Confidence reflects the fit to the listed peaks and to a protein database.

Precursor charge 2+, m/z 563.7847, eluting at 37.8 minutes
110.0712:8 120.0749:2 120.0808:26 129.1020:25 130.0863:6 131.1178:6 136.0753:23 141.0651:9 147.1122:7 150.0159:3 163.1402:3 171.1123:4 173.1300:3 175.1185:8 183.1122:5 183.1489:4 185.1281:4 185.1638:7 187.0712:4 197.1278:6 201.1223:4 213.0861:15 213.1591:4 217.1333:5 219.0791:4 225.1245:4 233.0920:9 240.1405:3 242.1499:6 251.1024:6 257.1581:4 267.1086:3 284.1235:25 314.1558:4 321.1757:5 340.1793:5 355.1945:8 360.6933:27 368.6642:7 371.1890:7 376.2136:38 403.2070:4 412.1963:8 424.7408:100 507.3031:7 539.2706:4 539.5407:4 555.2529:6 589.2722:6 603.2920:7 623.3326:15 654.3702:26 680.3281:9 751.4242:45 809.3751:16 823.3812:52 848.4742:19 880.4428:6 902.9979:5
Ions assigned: [(424.74, "y7++"), (751.42, "y6"), (376.21, "y6++"), (120.08, "imm F"), (654.37, "y5"), (129.10, "y1-H2O"), (136.08, "imm Y"), (848.47, "y7"), (213.09, "int. DP"), (147.11, "y1"), (507.30, "y4"), (130.09, "y1-NH3"), (251.10, "a2")]
Likeliest peptide: YDPPFGFRK (99%)
Formula: C55H75N13O13; Theoretical neutral mass: 1125.5607 Da; Mass error: -5.2 ppm; Bonds covered: 5 of 8; Taxon: Homo sapiens; Precursor neutral mass: 1125.555 Da; Order not shown by the fragments: Y1-D2, G6-R8

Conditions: Organism: Homo sapiens. Digestion enzyme: trypsin. Precursor fragmentation: HCD.